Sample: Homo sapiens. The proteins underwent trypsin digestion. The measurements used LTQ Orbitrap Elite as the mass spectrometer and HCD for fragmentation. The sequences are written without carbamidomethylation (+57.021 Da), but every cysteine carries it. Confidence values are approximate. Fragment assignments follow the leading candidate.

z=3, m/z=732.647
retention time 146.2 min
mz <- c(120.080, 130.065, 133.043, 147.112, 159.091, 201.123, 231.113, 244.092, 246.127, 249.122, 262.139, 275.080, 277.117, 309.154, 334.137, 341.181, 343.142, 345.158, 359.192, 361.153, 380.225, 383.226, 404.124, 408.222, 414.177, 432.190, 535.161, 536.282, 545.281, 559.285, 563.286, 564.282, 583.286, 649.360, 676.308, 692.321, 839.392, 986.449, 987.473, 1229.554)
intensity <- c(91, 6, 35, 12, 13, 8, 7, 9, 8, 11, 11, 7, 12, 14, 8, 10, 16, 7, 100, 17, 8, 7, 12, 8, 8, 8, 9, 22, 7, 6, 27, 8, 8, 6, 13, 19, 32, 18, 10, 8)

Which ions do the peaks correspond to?
y1 +K 147.11; y2 +D 262.14; y3 +P 359.19; y5 +GF 563.29; y6 +E 692.32; y7 +F 839.39; y8 +F 986.45; y10 +NE 1229.55; b2 +LS 201.12; b3 +C 361.15; b5 +IA 545.28; b6 +M 676.31; y3-H2O 341.18; b3-H2O 343.14; int(NE) 244.09; int(EF-CO) 249.12; int(CN) 275.08; int(EF) 277.12; int(FEG) 334.14; int(CIA) 345.16; int(CNE) 404.12; int(SCIA) 432.19; int(MCNE) 535.16; imm. F 120.08; imm. C(cam) 133.04

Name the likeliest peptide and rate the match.
1) LSCIAMMCNEFFEGFPDK 0.99